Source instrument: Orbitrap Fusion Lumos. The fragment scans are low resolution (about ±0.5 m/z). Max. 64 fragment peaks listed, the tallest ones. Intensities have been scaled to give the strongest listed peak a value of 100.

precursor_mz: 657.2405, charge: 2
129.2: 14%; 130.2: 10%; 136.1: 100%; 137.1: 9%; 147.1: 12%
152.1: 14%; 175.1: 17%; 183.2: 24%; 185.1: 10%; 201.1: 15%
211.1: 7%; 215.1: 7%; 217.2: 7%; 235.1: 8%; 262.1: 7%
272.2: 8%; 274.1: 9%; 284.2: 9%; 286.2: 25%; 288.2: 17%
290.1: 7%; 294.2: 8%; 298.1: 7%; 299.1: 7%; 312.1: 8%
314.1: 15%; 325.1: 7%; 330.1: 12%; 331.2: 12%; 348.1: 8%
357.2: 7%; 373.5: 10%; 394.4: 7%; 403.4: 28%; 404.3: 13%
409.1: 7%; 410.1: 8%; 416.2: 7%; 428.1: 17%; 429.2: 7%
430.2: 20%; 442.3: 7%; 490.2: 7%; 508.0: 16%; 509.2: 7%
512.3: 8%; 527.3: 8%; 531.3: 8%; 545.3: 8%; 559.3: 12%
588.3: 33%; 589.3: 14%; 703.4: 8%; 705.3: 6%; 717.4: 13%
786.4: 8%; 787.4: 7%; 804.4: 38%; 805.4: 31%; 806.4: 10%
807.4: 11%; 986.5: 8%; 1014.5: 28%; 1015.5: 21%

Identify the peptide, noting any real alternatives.
MS(+79.97)ISEGTVS(+79.97)DK (confidence 95%)

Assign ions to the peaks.
147.1,y1
262.1,y2
786.4,b7
129.2,y1-H2O
430.2,y4-H3PO4
531.3,y5-H3PO4
588.3,y6-H3PO4
717.4,y7-H3PO4
804.4,y8-H3PO4
201.1,b2-H3PO4
314.1,b3-H3PO4
589.3,y6-H3PO4 M+1